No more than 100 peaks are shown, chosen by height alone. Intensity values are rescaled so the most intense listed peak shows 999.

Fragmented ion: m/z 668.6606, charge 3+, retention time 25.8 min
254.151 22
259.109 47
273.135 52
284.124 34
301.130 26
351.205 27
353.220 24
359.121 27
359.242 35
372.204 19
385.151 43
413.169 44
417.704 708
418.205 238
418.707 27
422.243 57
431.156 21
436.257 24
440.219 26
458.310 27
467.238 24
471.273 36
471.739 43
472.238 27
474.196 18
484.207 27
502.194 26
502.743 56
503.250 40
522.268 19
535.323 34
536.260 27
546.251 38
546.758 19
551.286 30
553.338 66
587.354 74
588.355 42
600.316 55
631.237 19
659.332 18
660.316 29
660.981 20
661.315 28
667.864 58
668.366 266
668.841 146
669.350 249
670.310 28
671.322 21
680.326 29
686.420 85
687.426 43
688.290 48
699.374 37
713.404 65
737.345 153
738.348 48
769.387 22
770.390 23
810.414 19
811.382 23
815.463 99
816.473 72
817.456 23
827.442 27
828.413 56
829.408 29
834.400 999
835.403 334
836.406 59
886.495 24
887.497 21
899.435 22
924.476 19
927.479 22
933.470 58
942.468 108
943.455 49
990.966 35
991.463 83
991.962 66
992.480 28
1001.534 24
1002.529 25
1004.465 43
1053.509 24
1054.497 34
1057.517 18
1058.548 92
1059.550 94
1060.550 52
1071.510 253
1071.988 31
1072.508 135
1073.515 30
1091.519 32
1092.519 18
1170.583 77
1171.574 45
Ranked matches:
* GWKVEINDEVPGEEAGFK [near certain, 99%]
Mods: none; Molecular formula: C90H134N22O30; Mass error: -1.8 ppm; Share of listed intensity explained: 56%; Bonds covered: 13 of 17; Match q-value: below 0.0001; Protein: Peptide chain release factor 2 (prfB, Q1D377); Residues: 158-175; Precursor neutral mass: 2002.960 Da
Identified fragments: y8 = 834.400; y8++ = 417.704; y8 iso1 = 835.403; b9 = 1071.510; y8++ iso1 = 418.205; y7 = 737.345; b9 iso1 = 1072.508; b8 = 942.468; b10 = 1170.583; b6 = 713.404; y8 iso2 = 836.406; y9 = 933.470; y4 = 422.243; b5 = 600.316; y7 iso1 = 738.348; internal-PGEE = 413.169; b8++ = 471.739; b4 = 471.273; b9-NH3 = 1054.497; internal-PGE = 284.124; y5 = 551.286; b9 iso2 = 1073.515; y6 = 680.326; b7 = 827.442; y8++ iso2 = 418.707; y3 = 351.205; internal-NDE = 359.121; b8++ iso1 = 472.238; b9++ = 536.260; internal-PGEEA = 484.207; b9-H2O = 1053.509; y9++ = 467.238; internal-VPG = 254.151; b7-NH3 = 810.414; b3 = 372.204

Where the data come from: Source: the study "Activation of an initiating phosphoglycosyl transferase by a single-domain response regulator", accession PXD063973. The analysed material came from Myxococcus xanthus DK 1622. Sample details: strain: DK1622 background; material: cells. Digestion was done with trypsin. MS/MS on Orbitrap Exploris 480, fragmentation by HCD.